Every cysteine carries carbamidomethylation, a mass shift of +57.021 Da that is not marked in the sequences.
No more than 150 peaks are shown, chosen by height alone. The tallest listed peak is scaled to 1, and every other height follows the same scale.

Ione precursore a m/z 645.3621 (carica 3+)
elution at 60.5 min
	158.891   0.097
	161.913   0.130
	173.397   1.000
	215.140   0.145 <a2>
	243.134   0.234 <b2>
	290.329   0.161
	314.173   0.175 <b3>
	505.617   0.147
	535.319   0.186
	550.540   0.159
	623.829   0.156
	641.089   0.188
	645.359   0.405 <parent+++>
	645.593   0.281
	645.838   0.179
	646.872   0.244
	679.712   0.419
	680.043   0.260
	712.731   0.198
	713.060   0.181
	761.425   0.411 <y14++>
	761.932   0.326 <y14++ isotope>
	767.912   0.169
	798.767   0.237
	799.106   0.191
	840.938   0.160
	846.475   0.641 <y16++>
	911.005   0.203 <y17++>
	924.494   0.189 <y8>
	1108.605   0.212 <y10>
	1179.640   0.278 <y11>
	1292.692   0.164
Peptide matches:
#1 IEAVTQLAALDVVHGLER, probability 0.90
Modified residues: none
Formula: C85H144N24O27
Calculated mass: 1933.0633 Da
Precursor error: +0.6 ppm
Matched intensity: 40%
Cleavages seen: 7 of 17
Protein: Alanine--tRNA ligase (alaS, A0A0D8FXD1)
Organism: Ferrimicrobium acidiphilum
Precursor neutral mass: 1933.064 Da

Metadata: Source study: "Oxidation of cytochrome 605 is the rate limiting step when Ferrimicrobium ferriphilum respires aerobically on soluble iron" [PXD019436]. The sample comes from Ferrimicrobium acidiphilum DSM 19497. Proteolysis: trypsin. For these measurements the instrument was Orbitrap Fusion and fragmentation was done by HCD.